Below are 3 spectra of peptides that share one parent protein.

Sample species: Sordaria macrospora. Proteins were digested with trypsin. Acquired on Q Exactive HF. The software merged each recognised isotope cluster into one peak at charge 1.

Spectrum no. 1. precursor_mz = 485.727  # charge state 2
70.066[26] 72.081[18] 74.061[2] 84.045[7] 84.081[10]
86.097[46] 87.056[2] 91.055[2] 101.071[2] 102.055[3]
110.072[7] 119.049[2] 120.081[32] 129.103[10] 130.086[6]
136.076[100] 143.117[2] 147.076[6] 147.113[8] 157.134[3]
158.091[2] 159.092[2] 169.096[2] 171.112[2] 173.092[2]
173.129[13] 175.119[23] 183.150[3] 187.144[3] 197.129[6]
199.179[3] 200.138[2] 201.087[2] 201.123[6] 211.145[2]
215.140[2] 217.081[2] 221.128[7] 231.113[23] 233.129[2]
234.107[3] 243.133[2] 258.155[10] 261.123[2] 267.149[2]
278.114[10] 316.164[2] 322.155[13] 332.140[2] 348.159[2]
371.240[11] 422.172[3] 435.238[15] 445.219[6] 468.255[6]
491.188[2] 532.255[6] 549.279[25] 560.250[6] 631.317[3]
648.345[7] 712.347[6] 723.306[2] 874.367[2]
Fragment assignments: 136.08 -> immonium Y | 86.10 -> immonium L/I | 120.08 -> immonium F | 549.28 -> y4 | 175.12 -> y1 | 231.11 -> a2 | 435.24 -> y3 | 322.16 -> y2 | 371.24 -> y3-CH4SO | 278.11 -> internal YN | 258.16 -> y2-CH4SO | 648.35 -> y5-CH4SO | 84.05 -> a1 | 532.26 -> y4-NH3 | 712.35 -> y5 | 422.17 -> b3 | 101.07 -> immonium Q | 158.09 -> y1-NH3 | 87.06 -> immonium N
Sequence: (pyro)-QFYNIM(ox)R
How sure: 99%

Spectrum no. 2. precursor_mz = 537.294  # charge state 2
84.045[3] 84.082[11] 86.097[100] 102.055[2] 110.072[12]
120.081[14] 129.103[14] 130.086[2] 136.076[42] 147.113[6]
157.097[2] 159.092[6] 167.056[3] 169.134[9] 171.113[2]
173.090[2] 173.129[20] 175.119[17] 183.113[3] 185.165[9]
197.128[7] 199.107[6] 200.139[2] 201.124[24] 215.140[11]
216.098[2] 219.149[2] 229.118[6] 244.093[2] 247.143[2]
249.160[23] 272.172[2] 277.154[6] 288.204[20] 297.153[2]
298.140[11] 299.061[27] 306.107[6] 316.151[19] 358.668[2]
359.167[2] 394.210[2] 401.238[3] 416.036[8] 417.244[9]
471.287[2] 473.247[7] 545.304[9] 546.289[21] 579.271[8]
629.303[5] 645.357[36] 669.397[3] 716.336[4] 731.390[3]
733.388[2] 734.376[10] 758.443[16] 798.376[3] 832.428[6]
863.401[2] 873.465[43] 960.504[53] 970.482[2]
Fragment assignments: 86.10 -> immonium L/I | 960.50 -> y8 | 873.47 -> y7 | 645.36 -> y5 | 201.12 -> b2 | 546.29 -> y4 | 173.13 -> a2 | 288.20 -> y2 | 316.15 -> b3 | 175.12 -> y1 | 758.44 -> y6 | 298.14 -> b3-H2O | 417.24 -> y3 | 229.12 -> internal DI | 183.11 -> b2-H2O | 84.05 -> immonium E-H2O | 102.06 -> immonium E
Sequence: ISDIVEELR
How sure: 99%

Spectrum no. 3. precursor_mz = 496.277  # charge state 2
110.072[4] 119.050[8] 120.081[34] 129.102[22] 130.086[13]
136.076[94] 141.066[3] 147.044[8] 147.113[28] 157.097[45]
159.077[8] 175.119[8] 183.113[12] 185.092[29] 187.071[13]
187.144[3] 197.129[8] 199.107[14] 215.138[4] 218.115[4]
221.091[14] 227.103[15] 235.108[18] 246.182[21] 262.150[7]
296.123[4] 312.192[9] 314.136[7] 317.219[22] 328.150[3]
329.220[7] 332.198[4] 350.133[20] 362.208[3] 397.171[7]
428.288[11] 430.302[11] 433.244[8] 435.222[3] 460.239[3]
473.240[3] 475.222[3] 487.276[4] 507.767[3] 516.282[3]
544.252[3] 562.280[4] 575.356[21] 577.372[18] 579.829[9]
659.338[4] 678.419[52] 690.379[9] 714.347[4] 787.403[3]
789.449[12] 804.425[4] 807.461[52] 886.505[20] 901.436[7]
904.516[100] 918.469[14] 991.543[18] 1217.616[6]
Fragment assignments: 904.52 -> y8 | 807.46 -> y7 | 678.42 -> y6 | 157.10 -> a2 | 120.08 -> immonium F | 185.09 -> b2 | 147.11 -> y1 | 129.10 -> y1-H2O | 317.22 -> y3 | 246.18 -> y2 | 886.51 -> y8-H2O | 577.37 -> y5 | 991.54 -> prec | 227.10 -> internal PE | 199.11 -> internal PE-CO | 130.09 -> y1-NH3 | 789.45 -> y7-H2O | 430.30 -> y4 | 433.24 -> internal TFIA | 397.17 -> b4-H2O | 314.14 -> b3 | 296.12 -> b3-H2O | 659.34 -> internal PETFIA | 332.20 -> internal FIA | 487.28 -> prec-H2O(2+) | 362.21 -> internal TFI | 475.22 -> internal PETF | 328.15 -> internal PET
Sequence: SPETFIAVK
How sure: 99%

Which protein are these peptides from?
Protein kinase C-like (SMACR_04666, A0A8S8ZTD4).

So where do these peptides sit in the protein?
SPETFIAVK (271-279), ISDIVEELR (333-341), QFYNIMR (464-470).

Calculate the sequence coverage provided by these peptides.
Together they cover 25 out of 1146 residues (2%).